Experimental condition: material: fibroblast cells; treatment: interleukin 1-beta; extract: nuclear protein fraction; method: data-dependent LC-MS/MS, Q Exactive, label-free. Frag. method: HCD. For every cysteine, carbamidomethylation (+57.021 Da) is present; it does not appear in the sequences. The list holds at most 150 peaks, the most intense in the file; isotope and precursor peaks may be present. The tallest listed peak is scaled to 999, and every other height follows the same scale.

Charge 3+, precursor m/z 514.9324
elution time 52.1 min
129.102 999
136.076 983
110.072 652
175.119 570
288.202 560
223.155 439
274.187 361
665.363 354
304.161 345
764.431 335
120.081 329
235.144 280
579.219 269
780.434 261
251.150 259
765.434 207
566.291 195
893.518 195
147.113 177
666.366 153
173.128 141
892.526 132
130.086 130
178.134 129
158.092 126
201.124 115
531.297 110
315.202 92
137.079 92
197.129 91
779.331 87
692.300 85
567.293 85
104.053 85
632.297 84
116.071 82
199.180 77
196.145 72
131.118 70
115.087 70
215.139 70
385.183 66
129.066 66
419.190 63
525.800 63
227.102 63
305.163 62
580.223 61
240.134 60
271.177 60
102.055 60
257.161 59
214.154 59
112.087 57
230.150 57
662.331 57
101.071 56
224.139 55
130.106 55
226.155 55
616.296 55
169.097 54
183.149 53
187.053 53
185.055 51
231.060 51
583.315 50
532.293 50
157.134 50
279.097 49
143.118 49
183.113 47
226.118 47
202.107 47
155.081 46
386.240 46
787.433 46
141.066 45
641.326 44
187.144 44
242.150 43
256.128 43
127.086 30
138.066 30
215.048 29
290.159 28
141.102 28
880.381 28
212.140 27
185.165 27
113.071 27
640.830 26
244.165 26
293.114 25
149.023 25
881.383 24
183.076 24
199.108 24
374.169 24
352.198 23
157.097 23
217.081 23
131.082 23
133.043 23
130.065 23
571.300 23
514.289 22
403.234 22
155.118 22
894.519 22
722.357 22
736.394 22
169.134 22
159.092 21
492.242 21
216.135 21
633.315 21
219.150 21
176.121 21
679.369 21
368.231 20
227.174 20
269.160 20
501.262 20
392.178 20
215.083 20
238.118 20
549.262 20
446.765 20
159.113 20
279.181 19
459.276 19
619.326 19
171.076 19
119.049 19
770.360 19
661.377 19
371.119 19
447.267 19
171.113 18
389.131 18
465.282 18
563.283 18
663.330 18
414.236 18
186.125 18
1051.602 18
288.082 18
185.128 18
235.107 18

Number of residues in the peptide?
The peptide has 13 residues.

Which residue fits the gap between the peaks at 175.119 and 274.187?
The gap is 99.068, which matches valine (V), residue mass 99.068.

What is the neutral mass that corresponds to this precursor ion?
1541.775 Da, the result of (m/z minus 1.00728) times 3.

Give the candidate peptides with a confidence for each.
VYDDGTKVVYEVR [0.99]

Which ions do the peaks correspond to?
Y immonium (136.076); y1 (175.119); y2 (274.187); y5 (665.363); y6 (764.431); a2 (235.144); y6 iso1 (765.434); y4 (566.291); y5 iso1 (666.366); y7 (892.526); y1-NH3 (158.092); Y immonium iso1 (137.079); y4 iso1 (567.293); y9^2 (525.800); E immonium (102.055); y2-NH3 (257.161); R-NH3 immonium (112.087); y10^2 (583.315); internal GTKV (386.240); y11^2 (640.830); y3 (403.234); y12^2 (722.357); y1 iso1 (176.121); y4-NH3 (549.262); y7^2 (446.765); y7^2 iso1 (447.267); internal DDGT (389.131); internal DDG (288.082)

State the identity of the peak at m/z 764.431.
The ion at m/z 764.431 is y6, corresponding to the last 6 residues (VVYEVR), charge 1+.

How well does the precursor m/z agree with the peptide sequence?
That is an error of +1.8 ppm, since the calculated m/z is 514.9315.

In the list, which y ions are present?
y1, y2, y3, y4, y5, y6, y7, y9, y10, y11 and y12.